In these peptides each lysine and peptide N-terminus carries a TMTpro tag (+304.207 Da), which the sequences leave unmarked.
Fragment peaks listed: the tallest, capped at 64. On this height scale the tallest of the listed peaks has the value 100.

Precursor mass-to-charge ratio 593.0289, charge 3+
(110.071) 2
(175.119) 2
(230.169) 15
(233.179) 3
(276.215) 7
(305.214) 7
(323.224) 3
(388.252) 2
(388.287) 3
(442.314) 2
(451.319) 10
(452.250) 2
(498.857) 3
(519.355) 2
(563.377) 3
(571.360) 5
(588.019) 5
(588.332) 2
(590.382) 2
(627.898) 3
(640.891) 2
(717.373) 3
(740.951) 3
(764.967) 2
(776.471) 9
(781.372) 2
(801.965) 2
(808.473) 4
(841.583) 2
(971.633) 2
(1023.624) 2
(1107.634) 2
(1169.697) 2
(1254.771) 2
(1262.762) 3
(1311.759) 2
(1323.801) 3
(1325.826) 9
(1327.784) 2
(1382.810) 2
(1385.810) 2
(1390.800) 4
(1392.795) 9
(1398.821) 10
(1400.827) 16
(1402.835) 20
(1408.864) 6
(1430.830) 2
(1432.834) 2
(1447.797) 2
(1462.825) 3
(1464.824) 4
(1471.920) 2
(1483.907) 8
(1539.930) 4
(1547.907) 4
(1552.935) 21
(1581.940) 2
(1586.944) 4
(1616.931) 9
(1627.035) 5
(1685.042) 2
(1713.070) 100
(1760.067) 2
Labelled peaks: 451.319 = y1 +K; 442.314 = y2^2 +K; 498.857 = y3^2 +I; 563.377 = y4^2 +E; 627.898 = y5^2 +E; 781.372 = b4; 305.214 = intact tag
Top candidate: SMEEIKK (50%); or M(+15.99)EEAIKK (40%)
The fragments do not clearly separate these candidates.
Neutral mass: 1776.065 Da

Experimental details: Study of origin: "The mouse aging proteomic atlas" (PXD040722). This sample is of Mus musculus origin. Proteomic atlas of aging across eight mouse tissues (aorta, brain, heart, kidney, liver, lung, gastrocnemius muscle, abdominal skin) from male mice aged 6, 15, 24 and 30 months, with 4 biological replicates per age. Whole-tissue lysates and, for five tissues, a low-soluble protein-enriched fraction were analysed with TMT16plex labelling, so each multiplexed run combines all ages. Recorded for this sample: strain: C57BL/6J; genotype: wild type; mixed in run: ages 6, 15, 24 and 30 months. Proteins were cut into peptides with trypsin. The peptides were measured on Orbitrap Fusion Lumos.